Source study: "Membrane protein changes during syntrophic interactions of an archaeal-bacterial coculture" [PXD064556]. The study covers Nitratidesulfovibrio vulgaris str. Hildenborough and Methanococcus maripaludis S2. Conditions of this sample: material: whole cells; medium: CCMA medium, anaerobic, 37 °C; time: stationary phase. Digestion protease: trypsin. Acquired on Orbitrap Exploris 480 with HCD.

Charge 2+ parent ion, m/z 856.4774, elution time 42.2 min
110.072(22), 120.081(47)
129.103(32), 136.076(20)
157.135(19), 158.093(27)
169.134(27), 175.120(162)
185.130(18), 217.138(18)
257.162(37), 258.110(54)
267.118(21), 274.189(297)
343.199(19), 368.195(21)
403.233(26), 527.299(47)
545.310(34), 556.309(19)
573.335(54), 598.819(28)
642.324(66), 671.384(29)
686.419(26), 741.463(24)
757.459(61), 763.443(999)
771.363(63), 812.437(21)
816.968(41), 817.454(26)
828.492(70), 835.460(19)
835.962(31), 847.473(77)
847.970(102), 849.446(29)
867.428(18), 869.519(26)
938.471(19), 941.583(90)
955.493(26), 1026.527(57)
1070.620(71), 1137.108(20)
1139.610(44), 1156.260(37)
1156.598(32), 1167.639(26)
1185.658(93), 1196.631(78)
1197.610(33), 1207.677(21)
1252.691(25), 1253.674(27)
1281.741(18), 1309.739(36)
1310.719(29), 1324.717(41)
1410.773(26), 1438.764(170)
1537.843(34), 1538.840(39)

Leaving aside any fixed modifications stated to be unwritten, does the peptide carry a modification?
No modifications to list.

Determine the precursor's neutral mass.
In daltons, 1710.940, from (m/z − 1.00728) × 2.

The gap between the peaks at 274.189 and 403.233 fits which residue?
With a residue mass of 129.043, glutamate (E) matches the gap of 129.044.

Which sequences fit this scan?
{"ADAIRDELAALGIEVR": 0.99}

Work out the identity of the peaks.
{"157.135": "internal AI-CO", "158.093": "y1-NH3", "175.120": "y1", "185.130": "internal AI", "257.162": "y2-NH3", "258.110": "b3", "274.189": "y2", "403.233": "y3", "527.299": "b5", "556.309": "y5-NH3", "573.335": "y5", "598.819": "b12++", "642.324": "b6", "671.384": "y12++", "686.419": "y6", "757.459": "y7", "763.443": "y14++", "771.363": "b7", "812.437": "y15-NH3++", "828.492": "y8", "847.473": "parent-H2O++", "847.970": "parent-NH3++", "867.428": "b8-NH3", "938.471": "b9-NH3", "941.583": "y9", "955.493": "b9", "1026.527": "b10", "1070.620": "y10", "1139.610": "b11", "1167.639": "y11-H2O", "1185.658": "y11", "1196.631": "b12", "1324.717": "y12-NH3", "1410.773": "a14", "1438.764": "b14", "1537.843": "b15", "1538.840": "b15 13C"}

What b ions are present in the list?
b3, b5, b6, b7, b9, b10, b11, b12, b14 and b15.

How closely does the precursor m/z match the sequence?
Calc. m/z 856.4705, error +8.1 ppm.

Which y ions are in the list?
y1, y2, y3, y5, y6, y7, y8, y9, y10, y11, y12 and y14.

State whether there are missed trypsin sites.
After R5; 1 in total.